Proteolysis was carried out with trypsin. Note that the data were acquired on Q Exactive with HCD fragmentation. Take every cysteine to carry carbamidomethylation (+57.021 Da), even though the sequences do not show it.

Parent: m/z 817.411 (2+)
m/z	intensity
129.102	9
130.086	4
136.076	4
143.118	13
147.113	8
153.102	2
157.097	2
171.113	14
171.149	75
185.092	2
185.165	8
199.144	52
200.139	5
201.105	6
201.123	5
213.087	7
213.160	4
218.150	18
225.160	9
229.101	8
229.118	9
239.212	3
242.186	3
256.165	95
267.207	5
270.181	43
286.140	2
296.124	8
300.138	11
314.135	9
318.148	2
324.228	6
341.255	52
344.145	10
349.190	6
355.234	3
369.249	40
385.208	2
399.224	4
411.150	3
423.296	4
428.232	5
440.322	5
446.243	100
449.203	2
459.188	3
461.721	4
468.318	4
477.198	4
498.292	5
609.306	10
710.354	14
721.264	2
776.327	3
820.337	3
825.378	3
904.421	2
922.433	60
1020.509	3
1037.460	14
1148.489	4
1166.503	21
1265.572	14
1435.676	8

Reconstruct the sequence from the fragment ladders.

The precursor has m/z 817.411 and charge 2+, which gives a neutral mass of 1632.807 Da.

Stepping through the y ions from the C-terminus, beginning from water plus a proton (19.018):
y1 147.113: +128.095 = K
y2 218.150: +71.037 = A
y3 349.190: +131.040 = M
y4 446.243: +97.053 = P
y5 609.306: +163.063 = Y
y6 710.354: +101.048 = T
y7 825.378: +115.024 = D
y8 922.433: +97.055 = P
y9 1037.460: +115.027 = D
y10 1166.503: +129.043 = E
y11 1265.572: +99.069 = V
y13 1435.676: +170.104 = a gap that could be A + V, or G + L/I
How far from the last y ion to MH+? 198.14 = perhaps V + V

b ions read from the N-terminal end; the starting point is a proton (1.007):
b2 199.144: +198.137 = perhaps V + V
b3 256.165: +57.021 = G
b4 369.249: +113.084 = L/I
b5 468.318: +99.069 = V

These steps get as far as <gap 198.137>GLVEDPDTYPMAK, leaving the gaps open. Mass does not tell L from I, so L stands for either.

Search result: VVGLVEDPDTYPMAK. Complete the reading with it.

198.137: VV, 198.137 by calculation
Calculated mass 1632.807 Da; observed 1632.807 Da.

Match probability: 0.99
Interpreted peaks: {"y1 +K": 147.113, "y2 +A": 218.150, "y3 +M": 349.190, "y4 +P": 446.243, "y5 +Y": 609.306, "y6 +T": 710.354, "y7 +D": 825.378, "y8 +P": 922.433, "y8^2+": 461.721, "y9 +D": 1037.460, "y10 +E": 1166.503, "y11 +V": 1265.572, "y13 +GL": 1435.676, "b2 +VV": 199.144, "b3 +G": 256.165, "b4 +L": 369.249, "b5 +V": 468.318, "y1-H2O": 129.102, "y1-NH3": 130.086, "y2-H2O": 200.139, "y2-NH3": 201.123, "y4-H2O": 428.232, "y8-H2O": 904.421, "y10-H2O": 1148.489, "a2": 171.149, "a4": 341.255, "a5": 440.322, "GL-CO internal": 143.118, "VG internal": 157.097, "GL internal": 171.113, "DP-CO internal": 185.092, "LV-CO internal": 185.165, "PM-CO internal": 201.105, "DP internal": 213.087, "LV internal": 213.160, "PM internal": 229.101, "VE internal": 229.118, "VGL internal": 270.181, "PDT-H2O internal": 296.124, "PMA internal": 300.138, "PDT internal": 314.135, "VED internal": 344.145, "GLVE internal": 399.224, "PDTY internal": 477.198, "Imm-Y": 136.076}